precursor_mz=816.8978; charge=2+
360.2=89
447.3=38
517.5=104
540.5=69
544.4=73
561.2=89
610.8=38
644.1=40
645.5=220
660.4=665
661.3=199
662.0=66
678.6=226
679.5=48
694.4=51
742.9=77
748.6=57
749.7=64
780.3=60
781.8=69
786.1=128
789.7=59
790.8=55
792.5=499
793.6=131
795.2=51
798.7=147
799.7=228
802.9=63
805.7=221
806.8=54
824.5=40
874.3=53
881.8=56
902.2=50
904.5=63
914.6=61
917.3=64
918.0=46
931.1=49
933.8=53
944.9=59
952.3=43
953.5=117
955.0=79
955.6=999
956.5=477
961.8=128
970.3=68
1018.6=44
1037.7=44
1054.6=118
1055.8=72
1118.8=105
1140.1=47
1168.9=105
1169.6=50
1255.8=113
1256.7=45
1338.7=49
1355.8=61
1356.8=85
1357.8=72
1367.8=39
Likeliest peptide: EFTSNVYFQQELK
How sure: 99%
Formula: C75H109N17O24
Backbone bonds with an ion: 8 of 12
Protein match: linoleate 8R-lipoxygenase (ACA1_097600, L8GJT1)
Cleavage: one end was not made by the enzyme
Residues the ladder does not order: E1-F2, Q10-K13
Ion assignments: 517.5 is y4, 645.5 is y5, 792.5 is y6, 955.6 is y7, 1054.6 is y8, 1168.9 is y9, 1255.8 is y10, 1356.8 is y11, 678.6 is b6, 1037.7 is y8-NH3, 1338.7 is y11-H2O, 360.2 is b3-H2O, 447.3 is b4-H2O, 561.2 is b5-H2O, 660.4 is b6-H2O, 824.5 is b7-NH3, 1355.8 is b11-H2O, 661.3 is b6-H2O iso1, 679.5 is b6 iso1, 793.6 is y6 iso1, 956.5 is y7 iso1, 1256.7 is y10 iso1, 1357.8 is y11 iso1

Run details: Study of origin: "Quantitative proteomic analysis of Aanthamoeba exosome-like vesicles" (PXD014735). Source species: Acanthamoeba castellanii. Recorded for this sample: strain: ATCC 30010; material: extracellular vesicles from culture supernatant; medium: PYG medium (proteose peptone yeast extract glucose); extract: exosome-like vesicle protein, trypsin digest, desalted. The proteins underwent trypsin digestion. Fragmentation by CID; spectra measured on LTQ Orbitrap. Low-resolution MS/MS; allow 0.5 m/z on fragment masses.